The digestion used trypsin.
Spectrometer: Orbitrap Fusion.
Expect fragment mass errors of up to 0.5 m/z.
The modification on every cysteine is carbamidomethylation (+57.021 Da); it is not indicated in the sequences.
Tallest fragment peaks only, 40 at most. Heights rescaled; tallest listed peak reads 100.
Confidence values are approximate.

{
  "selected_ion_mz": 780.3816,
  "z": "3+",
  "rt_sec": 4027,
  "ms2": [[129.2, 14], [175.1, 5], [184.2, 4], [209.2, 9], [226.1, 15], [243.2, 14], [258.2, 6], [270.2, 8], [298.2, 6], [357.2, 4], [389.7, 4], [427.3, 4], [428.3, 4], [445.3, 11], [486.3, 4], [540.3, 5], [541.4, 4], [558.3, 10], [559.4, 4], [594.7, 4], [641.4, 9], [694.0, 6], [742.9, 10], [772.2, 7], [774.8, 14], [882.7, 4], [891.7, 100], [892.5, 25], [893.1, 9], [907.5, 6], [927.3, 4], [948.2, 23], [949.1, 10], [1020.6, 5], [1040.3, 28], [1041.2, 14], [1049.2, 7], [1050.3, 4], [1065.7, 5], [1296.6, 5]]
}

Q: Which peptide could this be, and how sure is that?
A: NKW[+15.9949]IPCVEFELEHGFVYR
Conf.: 0.90

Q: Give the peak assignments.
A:
175.1	y1
641.4	y5
389.7	y6²⁺
907.5	y7
1020.6	y8
1296.6	y10
891.7	y14²⁺
594.7	y14³⁺
948.2	y15²⁺
1049.2	y16²⁺
243.2	b2
445.3	b3
558.3	b4
1040.3	y16-H2O²⁺
226.1	b2-NH3
427.3	b3-H2O
540.3	b4-H2O
774.8	precursor-H2O³⁺
559.4	b4 13C

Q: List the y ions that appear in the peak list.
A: y1, y5, y6, y7, y8, y10, y14, y15 and y16.